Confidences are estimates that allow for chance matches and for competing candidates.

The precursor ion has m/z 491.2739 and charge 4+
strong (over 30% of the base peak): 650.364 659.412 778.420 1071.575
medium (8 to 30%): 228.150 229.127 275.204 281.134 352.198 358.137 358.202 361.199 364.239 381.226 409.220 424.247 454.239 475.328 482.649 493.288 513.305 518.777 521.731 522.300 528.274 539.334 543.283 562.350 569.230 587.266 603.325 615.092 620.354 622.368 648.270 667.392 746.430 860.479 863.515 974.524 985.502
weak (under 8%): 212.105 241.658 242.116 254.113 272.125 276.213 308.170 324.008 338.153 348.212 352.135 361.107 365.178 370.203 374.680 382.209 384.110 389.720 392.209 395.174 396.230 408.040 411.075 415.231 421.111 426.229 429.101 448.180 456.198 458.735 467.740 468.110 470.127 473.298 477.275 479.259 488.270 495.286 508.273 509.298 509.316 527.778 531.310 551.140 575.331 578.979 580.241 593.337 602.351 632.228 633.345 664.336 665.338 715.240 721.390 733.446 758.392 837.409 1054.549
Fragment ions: 275.204 (y2), 475.328 (y4), 562.350 (y5), 659.412 (y6), 746.430 (y7), 860.479 (y8), 974.524 (y9), 1071.575 (y10), 409.220 (b4), 522.300 (b5), 650.364 (b6), 778.420 (b7), 389.720 (b7²⁺), 479.259 (y9-NH3²⁺), 1054.549 (y10-NH3), 527.778 (y10-NH3²⁺), 633.345 (b6-NH3), 543.283 (b10-NH3²⁺), 381.226 (a4), 622.368 (a6), 254.113 (internal SPS-H2O), 272.125 (internal SPS), 352.198 (internal TIH), 513.305 (internal PSSLK)
Top hit: GTIHLQQLPNNSPSSLKK
Certainty: firm
Close rivals: n/a
Modified residues: none
Monoisotopic mass: 1961.0694 Da
Error: -1.5 ppm
Intensity explained: 44%
Bond coverage: 12 of 17
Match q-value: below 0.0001
Protein: Uncharacterized protein (CCNA_01784, A0A0H3C8T9)
Taxon: Caulobacter vibrioides
Residues whose order the peaks leave open: G1-H4, S15-L16

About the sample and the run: Biological source: Caulobacter vibrioides NA1000. Sample details: strain: NA1000; material: whole cells. The protein sample was treated with trypsin for digestion. The instrument was timsTOF Pro.